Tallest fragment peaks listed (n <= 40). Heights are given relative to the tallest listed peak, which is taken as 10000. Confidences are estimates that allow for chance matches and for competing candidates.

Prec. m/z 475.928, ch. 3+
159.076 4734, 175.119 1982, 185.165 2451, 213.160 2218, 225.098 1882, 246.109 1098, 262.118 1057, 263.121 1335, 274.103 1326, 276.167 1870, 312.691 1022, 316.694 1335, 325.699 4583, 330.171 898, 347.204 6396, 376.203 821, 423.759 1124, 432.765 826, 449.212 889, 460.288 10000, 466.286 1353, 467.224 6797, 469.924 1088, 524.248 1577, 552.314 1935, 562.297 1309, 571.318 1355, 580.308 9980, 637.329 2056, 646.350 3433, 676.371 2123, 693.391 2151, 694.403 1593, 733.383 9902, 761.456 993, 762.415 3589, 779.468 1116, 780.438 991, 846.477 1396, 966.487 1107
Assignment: HSLEILSE[Carbamidomethyl]LATR (very likely)
Modified residues: carbamidomethylation on E8
Chemical formula: C61H104N18O21
Calculated mass: 1424.7623 Da
Bonds covered: 9 of 11
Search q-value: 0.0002
Measured neutral mass: 1424.762 Da
Order not shown by the fragments: H1-S2, L3-E4
Peak annotations:
- y1, 175.12
- b2, 225.10
- internal SE[Carbamidomethyl]-CO, 246.11
- internal SE[Carbamidomethyl], 274.10
- y2, 276.17
- y3, 347.20
- b4-H2O, 449.21
- y4, 460.29
- b4, 467.22
- parent-H2O+++, 469.92
- a5, 552.31
- b5-H2O, 562.30
- b5, 580.31
- y5, 646.35
- b6, 693.39
- y6, 733.38
- b7-H2O, 762.42
- b8, 966.49

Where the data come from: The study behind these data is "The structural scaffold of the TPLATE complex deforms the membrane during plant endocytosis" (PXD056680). Sample source (organism): Arabidopsis thaliana. The study determines the structure and flexibility of the plant TPLATE endocytic complex by integrative structural approaches including crosslinking mass spectrometry. Proteolysis: trypsin.